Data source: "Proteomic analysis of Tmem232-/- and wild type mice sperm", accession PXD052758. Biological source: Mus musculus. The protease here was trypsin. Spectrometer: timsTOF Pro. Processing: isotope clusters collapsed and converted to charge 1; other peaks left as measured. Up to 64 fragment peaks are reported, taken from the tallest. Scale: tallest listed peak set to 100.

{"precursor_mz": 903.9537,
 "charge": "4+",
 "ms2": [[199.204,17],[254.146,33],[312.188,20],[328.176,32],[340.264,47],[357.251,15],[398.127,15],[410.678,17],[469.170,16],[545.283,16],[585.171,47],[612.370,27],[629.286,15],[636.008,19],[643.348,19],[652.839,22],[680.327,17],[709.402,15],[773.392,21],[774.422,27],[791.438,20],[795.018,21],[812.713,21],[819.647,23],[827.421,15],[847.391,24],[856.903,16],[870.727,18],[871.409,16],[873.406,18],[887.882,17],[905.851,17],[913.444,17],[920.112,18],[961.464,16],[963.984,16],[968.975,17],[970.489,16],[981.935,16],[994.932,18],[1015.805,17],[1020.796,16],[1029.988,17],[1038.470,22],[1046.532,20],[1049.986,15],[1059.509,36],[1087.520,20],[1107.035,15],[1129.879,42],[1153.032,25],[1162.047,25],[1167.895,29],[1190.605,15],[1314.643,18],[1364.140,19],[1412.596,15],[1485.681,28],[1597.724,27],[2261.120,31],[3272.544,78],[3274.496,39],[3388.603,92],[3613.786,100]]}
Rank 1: ILIVDWDVHHGN(+0.98)GTQHIFEDDPSVLYVSLHR (prob. 50%)
Measured neutral mass: 3611.786 Da
Assignments:
340.264	b3
774.422	y6
847.391	b22(3+)
643.348	b11(2+)
920.112	y24(3+)
968.975	b17(2+)
963.984	y16(2+)
1107.035	b19(2+)